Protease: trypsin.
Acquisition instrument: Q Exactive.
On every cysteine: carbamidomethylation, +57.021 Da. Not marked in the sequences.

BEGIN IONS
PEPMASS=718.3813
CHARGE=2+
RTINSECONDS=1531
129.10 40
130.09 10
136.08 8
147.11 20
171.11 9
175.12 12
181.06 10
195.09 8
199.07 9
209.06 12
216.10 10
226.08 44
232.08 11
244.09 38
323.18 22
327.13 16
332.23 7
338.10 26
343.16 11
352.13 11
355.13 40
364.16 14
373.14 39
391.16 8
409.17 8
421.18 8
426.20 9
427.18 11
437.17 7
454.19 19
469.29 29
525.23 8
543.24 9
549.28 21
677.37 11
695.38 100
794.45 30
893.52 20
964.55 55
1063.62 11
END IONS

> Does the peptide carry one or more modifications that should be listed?
No, nothing to report.

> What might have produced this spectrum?
ENEVAVVPEHGKK (0.99)

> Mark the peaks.
129.10 is y1-H2O+ | 130.09 is y1-NH3+ | 147.11 is y1+ | 171.11 is VA internal | 195.09 is HG internal | 216.10 is a2+ | 226.08 is b2-H2O+ | 244.09 is b2+ | 323.18 is HGK internal | 332.23 is y3+ | 343.16 is NEV internal | 355.13 is b3-H2O+ | 364.16 is PEH internal | 373.14 is b3+ | 421.18 is PEHG internal | 454.19 is b4-H2O+ | 469.29 is y4+ | 525.23 is b5-H2O+ | 543.24 is b5+ | 549.28 is PEHGK internal | 677.37 is y6-H2O+ | 695.38 is y6+ | 794.45 is y7+ | 893.52 is y8+ | 964.55 is y9+ | 1063.62 is y10+

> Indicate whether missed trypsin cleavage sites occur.
1, C-terminal to K12.

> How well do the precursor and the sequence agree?
m/z (calc) = 718.3806; error = +0.9 ppm.